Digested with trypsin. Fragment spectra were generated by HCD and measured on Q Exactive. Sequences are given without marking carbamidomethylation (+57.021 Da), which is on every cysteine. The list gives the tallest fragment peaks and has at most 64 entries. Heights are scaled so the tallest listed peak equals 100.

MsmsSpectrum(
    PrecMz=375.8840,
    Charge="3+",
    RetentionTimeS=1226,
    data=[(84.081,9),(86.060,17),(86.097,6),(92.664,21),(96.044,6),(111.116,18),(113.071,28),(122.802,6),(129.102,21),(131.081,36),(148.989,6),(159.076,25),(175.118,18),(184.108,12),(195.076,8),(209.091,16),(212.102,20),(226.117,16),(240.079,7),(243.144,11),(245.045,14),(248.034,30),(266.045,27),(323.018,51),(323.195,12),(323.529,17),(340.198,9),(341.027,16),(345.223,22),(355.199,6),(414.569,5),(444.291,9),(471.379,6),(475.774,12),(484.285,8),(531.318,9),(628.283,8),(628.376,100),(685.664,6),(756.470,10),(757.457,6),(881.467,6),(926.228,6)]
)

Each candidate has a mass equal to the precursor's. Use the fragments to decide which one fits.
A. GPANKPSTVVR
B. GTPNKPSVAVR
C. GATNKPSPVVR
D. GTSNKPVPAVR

Option B.

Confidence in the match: 99%
Explained peaks: imm K-17 84.081; a2 131.081; b2 159.076; y1 175.118; y9^3 323.195; int. PNK 340.198; y3 345.223; int. PSVA 355.199; y4 444.291; y9-17^2 475.774; y9^2 484.285; y5 531.318; y6 628.376; y7 756.470